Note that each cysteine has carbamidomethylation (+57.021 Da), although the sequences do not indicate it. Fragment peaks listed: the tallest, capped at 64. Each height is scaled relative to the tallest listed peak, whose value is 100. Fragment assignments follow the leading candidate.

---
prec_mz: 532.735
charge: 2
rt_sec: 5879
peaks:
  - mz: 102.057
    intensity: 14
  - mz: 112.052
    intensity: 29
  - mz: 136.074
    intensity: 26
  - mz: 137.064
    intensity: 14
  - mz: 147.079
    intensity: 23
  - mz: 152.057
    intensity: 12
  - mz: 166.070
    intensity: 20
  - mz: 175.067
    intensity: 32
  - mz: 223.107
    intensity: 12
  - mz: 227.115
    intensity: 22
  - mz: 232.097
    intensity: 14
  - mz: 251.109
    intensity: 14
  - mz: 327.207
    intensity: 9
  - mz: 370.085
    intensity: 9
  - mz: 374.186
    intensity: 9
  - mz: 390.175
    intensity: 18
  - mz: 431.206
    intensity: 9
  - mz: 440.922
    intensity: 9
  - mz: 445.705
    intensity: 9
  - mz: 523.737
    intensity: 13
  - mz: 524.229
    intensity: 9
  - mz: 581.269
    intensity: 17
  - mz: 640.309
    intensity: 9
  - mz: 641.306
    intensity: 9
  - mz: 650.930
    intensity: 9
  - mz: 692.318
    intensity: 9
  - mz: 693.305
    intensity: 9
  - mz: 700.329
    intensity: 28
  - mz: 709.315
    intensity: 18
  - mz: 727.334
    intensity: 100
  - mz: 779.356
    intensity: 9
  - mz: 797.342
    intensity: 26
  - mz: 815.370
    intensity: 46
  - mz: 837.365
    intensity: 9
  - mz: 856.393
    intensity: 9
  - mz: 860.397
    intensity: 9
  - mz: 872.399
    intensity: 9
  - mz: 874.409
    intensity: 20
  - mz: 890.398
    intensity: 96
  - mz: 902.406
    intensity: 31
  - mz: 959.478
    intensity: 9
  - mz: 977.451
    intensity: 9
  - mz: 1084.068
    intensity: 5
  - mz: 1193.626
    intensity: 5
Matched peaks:
640.309 y6
727.334 y7
890.398 y8
445.705 y8++
977.451 y9
581.269 b5
815.370 b7
902.406 b8
232.097 y3-H2O
709.315 y7-H2O
872.399 y8-H2O
797.342 b7-H2O
147.079 a2
874.409 a8
523.737 parent-H2O++
524.229 parent-NH3++
136.074 Imm-Y
Peptide matches:
1. SSYSRFSSSG (99%)
Modified residues: none | Chemical formula: C44H65N13O18 | Species: Homo sapiens

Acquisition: The analysed material came from Arabidopsis thaliana. Phosphopeptide-enriched protein digests from Arabidopsis plants analysed by LC-MS/MS on a TripleTOF 5600. The protease here was trypsin. Spectrometer: TripleTOF 5600.